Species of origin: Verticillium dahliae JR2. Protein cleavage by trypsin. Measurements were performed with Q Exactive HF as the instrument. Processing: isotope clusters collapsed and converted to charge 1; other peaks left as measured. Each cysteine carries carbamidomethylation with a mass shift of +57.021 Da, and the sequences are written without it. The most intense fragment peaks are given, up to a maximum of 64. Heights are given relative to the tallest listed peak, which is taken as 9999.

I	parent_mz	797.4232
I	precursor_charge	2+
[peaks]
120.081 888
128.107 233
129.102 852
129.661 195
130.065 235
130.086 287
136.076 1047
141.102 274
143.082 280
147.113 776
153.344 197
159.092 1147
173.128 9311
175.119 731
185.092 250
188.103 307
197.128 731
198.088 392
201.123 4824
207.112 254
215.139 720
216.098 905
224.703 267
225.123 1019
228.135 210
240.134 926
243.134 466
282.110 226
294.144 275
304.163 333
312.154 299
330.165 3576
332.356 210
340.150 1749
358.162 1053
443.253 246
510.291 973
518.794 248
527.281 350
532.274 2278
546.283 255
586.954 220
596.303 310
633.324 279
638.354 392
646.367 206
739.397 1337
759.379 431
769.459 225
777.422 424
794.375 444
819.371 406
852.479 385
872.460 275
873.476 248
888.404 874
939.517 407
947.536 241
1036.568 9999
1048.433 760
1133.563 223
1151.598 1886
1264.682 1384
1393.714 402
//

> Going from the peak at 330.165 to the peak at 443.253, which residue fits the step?
Delta = 113.088; match: leucine or isoleucine (L/I) (residue mass 113.084).

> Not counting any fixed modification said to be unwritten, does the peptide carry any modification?
Negative.

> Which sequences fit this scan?
SIELDPSLTQSYIK
Assignment confidence: almost certain

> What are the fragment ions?
- y1-H2O, 129.102
- y1-NH3, 130.086
- Imm-Y, 136.076
- y1, 147.113
- a2, 173.128
- PS internal, 185.092
- QS-CO internal, 188.103
- LT-H2O internal, 197.128
- QS-H2O internal, 198.088
- b2, 201.123
- LT internal, 215.139
- QS internal, 216.098
- IE-H2O internal, 225.123
- IE internal, 243.134
- b3-H2O, 312.154
- b3, 330.165
- ELD-H2O internal, 340.150
- ELD internal, 358.162
- b4, 443.253
- y4, 510.291
- y9++, 518.794
- PSLTQ internal, 527.281
- y5, 638.354
- y6, 739.397
- y7, 852.479
- y8, 939.517
- y9, 1036.568
- y10-H2O, 1133.563
- y10, 1151.598
- y11, 1264.682
- y12, 1393.714

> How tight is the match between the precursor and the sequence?
Against the calculated m/z of 797.4222, the error is +1.3 ppm.

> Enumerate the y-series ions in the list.
y1, y4, y5, y6, y7, y8, y9, y10, y11 and y12.

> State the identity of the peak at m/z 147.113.
m/z 147.113 corresponds to y1, i.e. the last residue (K), charge 1+.